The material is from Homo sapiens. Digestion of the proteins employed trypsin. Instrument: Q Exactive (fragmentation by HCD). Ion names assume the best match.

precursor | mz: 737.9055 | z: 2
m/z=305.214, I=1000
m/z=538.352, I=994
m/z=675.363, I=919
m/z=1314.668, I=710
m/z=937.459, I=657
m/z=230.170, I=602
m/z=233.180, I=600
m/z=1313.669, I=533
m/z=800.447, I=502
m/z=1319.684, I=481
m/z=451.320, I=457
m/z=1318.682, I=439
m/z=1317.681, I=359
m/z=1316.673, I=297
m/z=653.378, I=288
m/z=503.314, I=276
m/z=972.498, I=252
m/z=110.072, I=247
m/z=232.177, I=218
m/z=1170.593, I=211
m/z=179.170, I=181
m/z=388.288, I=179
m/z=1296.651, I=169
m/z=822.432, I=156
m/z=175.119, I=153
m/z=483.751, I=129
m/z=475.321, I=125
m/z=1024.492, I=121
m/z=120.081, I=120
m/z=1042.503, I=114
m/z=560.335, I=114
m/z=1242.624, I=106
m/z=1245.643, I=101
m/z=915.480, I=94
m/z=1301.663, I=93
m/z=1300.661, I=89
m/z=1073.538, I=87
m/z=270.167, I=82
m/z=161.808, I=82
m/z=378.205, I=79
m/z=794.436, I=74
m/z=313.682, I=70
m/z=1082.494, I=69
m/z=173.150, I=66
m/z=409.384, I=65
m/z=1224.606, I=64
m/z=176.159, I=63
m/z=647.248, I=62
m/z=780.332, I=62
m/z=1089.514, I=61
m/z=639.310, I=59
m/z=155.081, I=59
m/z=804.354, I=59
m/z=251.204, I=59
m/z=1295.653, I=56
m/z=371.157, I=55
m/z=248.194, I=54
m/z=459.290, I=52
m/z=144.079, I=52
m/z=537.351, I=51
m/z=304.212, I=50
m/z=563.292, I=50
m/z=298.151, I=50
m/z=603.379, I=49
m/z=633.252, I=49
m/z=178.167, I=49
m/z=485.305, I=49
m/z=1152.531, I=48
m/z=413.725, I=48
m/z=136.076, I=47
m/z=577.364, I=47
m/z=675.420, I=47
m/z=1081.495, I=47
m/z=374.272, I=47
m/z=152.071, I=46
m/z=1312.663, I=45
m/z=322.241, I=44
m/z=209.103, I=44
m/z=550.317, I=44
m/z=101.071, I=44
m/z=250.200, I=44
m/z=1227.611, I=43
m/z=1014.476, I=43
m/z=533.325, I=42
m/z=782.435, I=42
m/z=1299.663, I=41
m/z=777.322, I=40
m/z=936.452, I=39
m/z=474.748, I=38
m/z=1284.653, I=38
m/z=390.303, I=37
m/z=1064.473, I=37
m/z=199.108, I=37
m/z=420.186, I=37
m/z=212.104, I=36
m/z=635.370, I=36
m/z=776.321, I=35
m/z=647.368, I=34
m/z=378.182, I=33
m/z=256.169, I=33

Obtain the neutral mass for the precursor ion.
M = (m/z − 1.00728) × 2 = 1473.796 Da.

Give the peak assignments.
451.32 = y1; 538.35 = y2; 653.38 = y3; 800.45 = y4; 915.48 = y5; 972.50 = y6; 1073.54 = y7; 503.31 = b2; 560.34 = b3; 675.36 = b4; 822.43 = b5; 937.46 = b6; 1024.49 = b7; 635.37 = y3-H2O; 782.44 = y4-H2O; 485.31 = b2-H2O; 374.27 = a1; 475.32 = a2; 647.37 = a4; 794.44 = a5; 120.08 = imm(F); 305.21 = tag ion

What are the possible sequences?
(+304.21)-PTGDFDSK(+304.21), 0.99